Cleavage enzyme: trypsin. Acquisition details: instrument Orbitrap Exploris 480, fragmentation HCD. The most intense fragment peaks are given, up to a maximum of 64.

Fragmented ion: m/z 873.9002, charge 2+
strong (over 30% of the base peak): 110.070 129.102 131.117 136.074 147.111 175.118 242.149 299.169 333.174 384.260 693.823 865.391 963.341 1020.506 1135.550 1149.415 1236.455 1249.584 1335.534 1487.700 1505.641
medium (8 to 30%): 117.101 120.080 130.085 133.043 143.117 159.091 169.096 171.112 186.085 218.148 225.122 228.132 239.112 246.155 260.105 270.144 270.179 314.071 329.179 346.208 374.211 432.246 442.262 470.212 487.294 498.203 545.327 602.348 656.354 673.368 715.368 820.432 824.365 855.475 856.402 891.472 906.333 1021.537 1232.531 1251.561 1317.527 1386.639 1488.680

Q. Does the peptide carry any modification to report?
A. Yes, it carries carbamidomethylation on C2.

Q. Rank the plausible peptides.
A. VC[+57.0215]THNDEAFWIQAR
Confidence in the match: 99%

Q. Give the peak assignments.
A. {"1249.58": "y10", "110.07": "immonium H", "175.12": "y1", "693.82": "y11^2+", "1020.51": "y8", "1135.55": "y9", "1487.70": "y12", "865.39": "prec-NH3^2+", "891.47": "y7", "673.37": "y5", "1386.64": "y11", "820.43": "y6", "824.37": "y13^2+", "120.08": "immonium F", "159.09": "immonium W", "260.11": "b2", "656.35": "y5-NH3", "246.16": "y2", "374.21": "y3", "470.21": "a4", "487.29": "y4", "133.04": "immonium C(cam)", "498.20": "b4"}

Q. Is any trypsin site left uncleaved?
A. None.

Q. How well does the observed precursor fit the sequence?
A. The error is -4.9 ppm relative to the theoretical m/z of 873.9045.